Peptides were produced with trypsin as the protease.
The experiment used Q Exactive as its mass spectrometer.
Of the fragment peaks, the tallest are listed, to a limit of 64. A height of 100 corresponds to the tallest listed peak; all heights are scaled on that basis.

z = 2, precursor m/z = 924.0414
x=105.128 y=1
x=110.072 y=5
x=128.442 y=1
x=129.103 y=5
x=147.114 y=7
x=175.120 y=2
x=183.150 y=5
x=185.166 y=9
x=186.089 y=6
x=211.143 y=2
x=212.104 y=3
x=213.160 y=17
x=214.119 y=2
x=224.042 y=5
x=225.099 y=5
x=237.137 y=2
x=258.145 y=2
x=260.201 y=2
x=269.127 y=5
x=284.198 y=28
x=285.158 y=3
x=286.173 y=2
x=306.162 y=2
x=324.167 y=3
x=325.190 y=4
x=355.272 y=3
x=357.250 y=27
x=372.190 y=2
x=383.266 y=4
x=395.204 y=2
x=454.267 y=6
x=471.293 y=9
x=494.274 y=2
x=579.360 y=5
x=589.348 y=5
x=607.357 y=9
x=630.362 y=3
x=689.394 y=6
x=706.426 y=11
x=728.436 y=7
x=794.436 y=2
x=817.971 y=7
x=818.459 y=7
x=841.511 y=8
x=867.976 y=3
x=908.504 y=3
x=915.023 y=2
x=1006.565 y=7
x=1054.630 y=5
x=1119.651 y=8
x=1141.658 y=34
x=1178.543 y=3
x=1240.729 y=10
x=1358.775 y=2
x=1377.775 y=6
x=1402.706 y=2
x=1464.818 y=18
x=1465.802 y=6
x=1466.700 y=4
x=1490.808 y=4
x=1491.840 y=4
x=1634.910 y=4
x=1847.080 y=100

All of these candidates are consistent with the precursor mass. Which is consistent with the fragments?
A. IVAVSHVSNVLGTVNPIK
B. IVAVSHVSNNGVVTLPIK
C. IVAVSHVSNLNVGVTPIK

The answer is IVAVSHVSNVLGTVNPIK, option A.

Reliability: almost certain, 99%
Fragment matches: 1847.080 = precursor | 1141.658 = y11 | 284.198 = b3 | 357.250 = y3 | 1464.818 = y14 | 213.160 = b2 | 706.426 = b7 | 1240.729 = y12 | 471.293 = y4 | 185.166 = a2 | 607.357 = b6 | 1119.651 = b11 | 841.511 = y8 | 147.114 = y1 | 817.971 = y16^2 | 728.436 = y7 | 1006.565 = b10 | 1377.775 = y13 | 689.394 = y13^2 | 454.267 = y4-NH3 | 129.103 = y1-H2O | 183.150 = internal-PI-CO | 1054.630 = y10 | 110.072 = imm. H | 589.348 = b6-H2O | 579.360 = a6 | 225.099 = internal-SH | 383.266 = b4 | 1634.910 = y16 | 325.190 = internal-NPI | 1490.808 = b15 | 324.167 = internal-VSH | 355.272 = a4 | 630.362 = b13-H2O^2 | 212.104 = internal-NP | 915.023 = precursor-H2O^2 | 1358.775 = b14-H2O | 258.145 = internal-AVS | 372.190 = internal-GTVN | 395.204 = internal-AVSH | 237.137 = internal-HV | 794.436 = b16^2 | 260.201 = y2 | 211.143 = internal-PI | 214.119 = internal-NV